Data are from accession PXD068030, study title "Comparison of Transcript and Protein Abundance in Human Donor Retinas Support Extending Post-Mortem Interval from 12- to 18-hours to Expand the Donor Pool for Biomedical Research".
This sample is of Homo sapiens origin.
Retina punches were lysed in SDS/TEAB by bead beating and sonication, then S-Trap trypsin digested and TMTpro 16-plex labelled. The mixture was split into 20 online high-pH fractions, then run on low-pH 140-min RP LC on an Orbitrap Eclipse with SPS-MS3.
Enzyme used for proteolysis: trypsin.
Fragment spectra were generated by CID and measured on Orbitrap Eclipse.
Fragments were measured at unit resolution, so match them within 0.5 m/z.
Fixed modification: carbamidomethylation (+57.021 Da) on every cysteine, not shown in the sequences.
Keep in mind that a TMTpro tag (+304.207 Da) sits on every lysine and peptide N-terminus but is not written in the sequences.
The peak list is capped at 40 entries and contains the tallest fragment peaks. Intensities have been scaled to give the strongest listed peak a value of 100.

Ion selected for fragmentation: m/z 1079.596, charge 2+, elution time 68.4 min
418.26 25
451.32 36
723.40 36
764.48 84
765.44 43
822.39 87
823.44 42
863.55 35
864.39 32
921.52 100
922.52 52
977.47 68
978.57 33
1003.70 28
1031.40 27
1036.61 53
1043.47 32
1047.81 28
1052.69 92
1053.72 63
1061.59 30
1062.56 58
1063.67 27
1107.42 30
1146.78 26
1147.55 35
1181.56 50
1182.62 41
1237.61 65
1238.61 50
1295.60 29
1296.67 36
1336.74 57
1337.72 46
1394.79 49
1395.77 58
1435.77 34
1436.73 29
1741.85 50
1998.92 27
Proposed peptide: ISSMVVMENVGQQK, 0.99
Modifications: only the fixed ones
Bond coverage: 9 of 13
Species: Homo sapiens
Observed mass: 2157.177 Da
Order not shown by the fragments: S2-M4, G11-Q13
Fragment ions:
418.26 25 b_1+
451.32 36 y_1+
723.40 36 b_4+
764.48 84 y_4+
765.44 43 y_4+ M+1
822.39 87 b_5+
823.44 42 b_5+ M+1
863.55 35 y_5+
864.39 32 unknown
921.52 100 b_6+
922.52 52 b_6+ M+1
977.47 68 y_6+
978.57 33 y_6+ M+1
1003.70 28 unknown
1031.40 27 unknown
1036.61 53 unknown
1043.47 32 unknown
1047.81 28 unknown
1052.69 92 b_7+
1053.72 63 b_7+ M+1
1061.59 30 unknown
1062.56 58 unknown
1063.67 27 unknown
1107.42 30 unknown
1146.78 26 unknown
1147.55 35 unknown
1181.56 50 b_8+
1182.62 41 b_8+ M+1
1237.61 65 y_8+
1238.61 50 y_8+ M+1
1295.60 29 b_9+
1296.67 36 unknown
1336.74 57 y_9+
1337.72 46 y_9+ M+1
1394.79 49 b_10+
1395.77 58 unknown
1435.77 34 y_10+
1436.73 29 y_10+ M+1
1741.85 50 unknown
1998.92 27 unknown